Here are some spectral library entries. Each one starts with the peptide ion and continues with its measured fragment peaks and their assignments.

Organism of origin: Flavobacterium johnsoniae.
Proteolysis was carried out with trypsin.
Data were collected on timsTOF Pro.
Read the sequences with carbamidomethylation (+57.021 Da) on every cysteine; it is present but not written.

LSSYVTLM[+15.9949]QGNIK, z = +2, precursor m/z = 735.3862
251.1010=9
385.2150=5
386.2070=3
422.1510=4
431.2640=3 <y4>
451.2170=6 <b4>
461.2470=4
489.2290=3
496.2390=7
504.2840=5
508.2070=3
510.7740=10
520.2320=6
522.2900=7
523.2340=5
535.2070=5
545.2950=5
560.2990=9
563.6770=9
564.2700=4
569.7980=5
601.8120=5
647.9730=4
651.3350=3 <b6>
659.3770=3
662.3080=4
678.8360=3 <y12++>
680.3640=3
681.3220=5
706.3570=6 <y6>
710.3740=5
719.3210=6
721.8590=5
726.9340=3
728.3910=5
737.6720=4
738.2450=3
740.8670=9
749.4120=3
760.3710=4
778.3970=7
792.4230=3
819.4450=4 <y7>
841.3630=3
877.2840=3
888.4400=5
906.3600=6
909.3890=3
920.4960=32 <y8>
940.4830=3
941.0660=4
941.4820=6
960.4830=4
1003.5310=3
1019.5610=17 <y9>
1023.9950=5
1061.5090=3
1181.6130=8
1183.6340=4
1228.6160=3
1251.6560=3 <y11-H2O>
1258.6230=3
1355.6610=10
1472.7700=100
Probability correct: 0.99

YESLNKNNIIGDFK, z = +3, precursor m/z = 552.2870
227.1140=9
243.0620=10
265.1190=26 <a2>
286.1420=9 <int. IGD>
293.1180=8 <b2>
294.1800=25 <y2>
295.1790=7
318.9540=8
357.1900=8 <int. NKN>
361.9490=10
371.4480=9
380.1410=15 <b3>
384.9420=11
387.8800=9
399.4320=8
405.2120=7
418.5090=10
420.4030=8
449.2270=9
466.2310=74 <y4>
482.2300=19 <b8++>
508.2460=8
515.7700=9
520.7630=9
540.9480=9
542.2600=12
546.6080=11 <p-NH3+++>
573.8040=10
579.3160=87 <y5>
581.8130=19 <y10++>
584.3260=39
610.2660=9
616.7970=8
655.3700=8
671.3590=11
681.8770=100 <y12++>
684.8560=9
692.3990=19 <y6>
727.3530=8
729.8870=10
737.8790=10 <y13-NH3++>
738.3920=40
748.4110=16
860.4300=8
881.4860=8
887.4120=9
921.5100=10
935.4690=11
937.4640=12
956.4540=10
963.4460=13 <b8>
981.5210=12
1032.5610=8
1049.5870=27
1070.5811=18
1094.2260=26
1140.5551=8
1197.5551=12
1276.7180=16
1285.5740=26
1293.6689=26
1345.7140=29 <y12-NH3>
1363.7380=61
1491.7780=70 <y13>
Probability correct: 0.99